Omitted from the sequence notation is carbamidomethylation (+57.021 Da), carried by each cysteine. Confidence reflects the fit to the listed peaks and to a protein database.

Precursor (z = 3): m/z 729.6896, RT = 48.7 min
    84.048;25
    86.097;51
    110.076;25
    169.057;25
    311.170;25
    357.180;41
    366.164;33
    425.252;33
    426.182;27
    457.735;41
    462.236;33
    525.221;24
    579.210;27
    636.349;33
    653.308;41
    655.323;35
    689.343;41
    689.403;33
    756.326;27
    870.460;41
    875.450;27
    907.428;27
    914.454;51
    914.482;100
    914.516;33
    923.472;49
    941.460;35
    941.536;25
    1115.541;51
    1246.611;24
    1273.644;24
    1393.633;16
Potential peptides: {"ANLENLTNAMSNPQNLSNNK": 0.45, "ANIENLTNAMSNPQNLSNNK": 0.45}
I/L variants: identical fragment masses.
Precursor neutral mass: 2186.047 Da
What each peak is, taking the likeliest candidate: 462.24 is y4; 689.34 is y6; 914.48 is y8; 457.74 is y8 2+; 1115.54 is y10; 1246.61 is y11; 655.32 is b6; 870.46 is b8; 941.46 is b9; 169.06 is b2-NH3; 525.22 is b5-NH3; 923.47 is b9-H2O; 357.18 is NLE internal; 86.10 is imm(L/I)

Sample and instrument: Digest: trypsin.